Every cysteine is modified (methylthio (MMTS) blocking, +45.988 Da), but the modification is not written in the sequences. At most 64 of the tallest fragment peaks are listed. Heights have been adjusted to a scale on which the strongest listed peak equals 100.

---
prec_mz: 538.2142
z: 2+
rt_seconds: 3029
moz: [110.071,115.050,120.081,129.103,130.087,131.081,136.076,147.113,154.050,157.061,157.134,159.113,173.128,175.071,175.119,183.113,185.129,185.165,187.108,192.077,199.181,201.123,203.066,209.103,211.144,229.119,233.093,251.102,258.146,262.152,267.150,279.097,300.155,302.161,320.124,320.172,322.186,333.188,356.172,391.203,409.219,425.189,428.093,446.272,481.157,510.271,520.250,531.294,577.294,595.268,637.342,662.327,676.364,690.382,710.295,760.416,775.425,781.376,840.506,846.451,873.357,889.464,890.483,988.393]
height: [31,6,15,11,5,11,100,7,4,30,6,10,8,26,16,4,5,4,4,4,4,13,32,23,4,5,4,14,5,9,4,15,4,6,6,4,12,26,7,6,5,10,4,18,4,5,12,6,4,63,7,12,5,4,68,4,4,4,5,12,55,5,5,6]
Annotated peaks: 175.119 y(1)+, 262.152 y(2)+, 333.188 y(3)+, 446.272 y(4)+, 595.268 y(5)+, 710.295 y(6)+, 873.357 y(7)+, 988.393 y(8)+, 203.066 b(2)+, 481.157 b(4)+, 175.071 a(2)+, 157.134 internal IA-CO, 185.129 internal IA, 251.102 internal DY-CO, 279.097 internal DY, 428.093 internal YDC, 136.076 imm(Y)
Call: SDYDCIASR - 99%
Modified residues: only the fixed ones | Share of listed intensity explained: 56% | Backbone bonds with an ion: 8 of 8 | Source protein: RNA helicase (Ddx3y, A0A8I6A7A4) | Protein positions: 96-104

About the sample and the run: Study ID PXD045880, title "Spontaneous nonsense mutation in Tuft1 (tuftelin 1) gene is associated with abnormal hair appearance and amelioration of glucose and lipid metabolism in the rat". The sample was taken from Rattus norvegicus. Sample details: strain: BXH6 recombinant inbred; material: liver; genotype: wild type. Proteins were subjected to digestion with trypsin. Run on Orbitrap Exploris 480, fragmented with HCD.